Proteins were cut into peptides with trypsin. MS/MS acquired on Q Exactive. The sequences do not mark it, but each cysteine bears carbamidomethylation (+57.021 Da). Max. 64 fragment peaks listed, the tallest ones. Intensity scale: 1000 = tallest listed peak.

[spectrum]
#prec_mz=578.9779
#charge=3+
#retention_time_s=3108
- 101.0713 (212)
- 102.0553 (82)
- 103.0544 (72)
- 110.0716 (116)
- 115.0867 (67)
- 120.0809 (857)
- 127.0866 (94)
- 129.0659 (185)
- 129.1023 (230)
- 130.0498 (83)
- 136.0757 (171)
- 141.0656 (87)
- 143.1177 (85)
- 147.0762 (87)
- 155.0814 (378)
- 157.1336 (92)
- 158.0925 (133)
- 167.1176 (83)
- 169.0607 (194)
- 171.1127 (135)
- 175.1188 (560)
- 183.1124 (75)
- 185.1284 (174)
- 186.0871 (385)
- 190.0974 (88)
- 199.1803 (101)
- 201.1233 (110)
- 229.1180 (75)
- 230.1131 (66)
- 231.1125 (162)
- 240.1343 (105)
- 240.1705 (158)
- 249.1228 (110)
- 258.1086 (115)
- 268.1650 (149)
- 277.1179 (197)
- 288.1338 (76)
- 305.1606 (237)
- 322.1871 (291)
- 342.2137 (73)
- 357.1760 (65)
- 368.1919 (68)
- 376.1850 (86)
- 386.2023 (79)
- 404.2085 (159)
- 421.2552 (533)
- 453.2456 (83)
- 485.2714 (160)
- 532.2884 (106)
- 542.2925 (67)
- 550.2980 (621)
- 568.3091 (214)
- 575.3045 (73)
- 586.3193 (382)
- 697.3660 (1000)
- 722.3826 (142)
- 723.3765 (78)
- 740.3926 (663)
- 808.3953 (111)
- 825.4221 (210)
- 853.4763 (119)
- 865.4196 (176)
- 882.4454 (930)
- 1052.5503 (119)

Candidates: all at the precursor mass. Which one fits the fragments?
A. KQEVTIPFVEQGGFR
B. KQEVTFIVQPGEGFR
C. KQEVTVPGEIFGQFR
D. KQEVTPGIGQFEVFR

D = KQEVTPGIGQFEVFR.

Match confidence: very high, 99%
Matched peaks: 175.12 y1 +R, 322.19 y2 +F, 421.26 y3 +V, 550.30 y4 +E, 697.37 y5 +F, 825.42 y6 +Q, 882.45 y7 +G, 1052.55 y9 +GI, 575.30 y10²⁺ +P, 386.20 b3 +KQE, 485.27 b4 +V, 586.32 b5 +T, 740.39 b7 +PG, 853.48 b8 +I, 158.09 y1-NH3, 305.16 y2-NH3, 532.29 y4-H2O, 808.40 y6-NH3, 404.21 y6-H2O²⁺, 865.42 y7-NH3, 240.13 b2-NH3, 120.08 b2-H2O²⁺, 368.19 b3-H2O, 568.31 b5-H2O, 722.38 b7-H2O, 127.09 internal-PG-CO, 143.12 internal-GI-CO, 155.08 internal-PG, 171.11 internal-GI, 183.11 internal-VT-H2O, 186.09 internal-GQ, 201.12 internal-VT, 229.12 internal-EV, 230.11 internal-QE-CO, 249.12 internal-FE-CO, 258.11 internal-QE, 268.17 internal-PGI, 277.12 internal-FE, 357.18 internal-QEV, 376.19 internal-FEV, 453.25 internal-PGIGQ, 101.07 immonium Q, 102.06 immonium E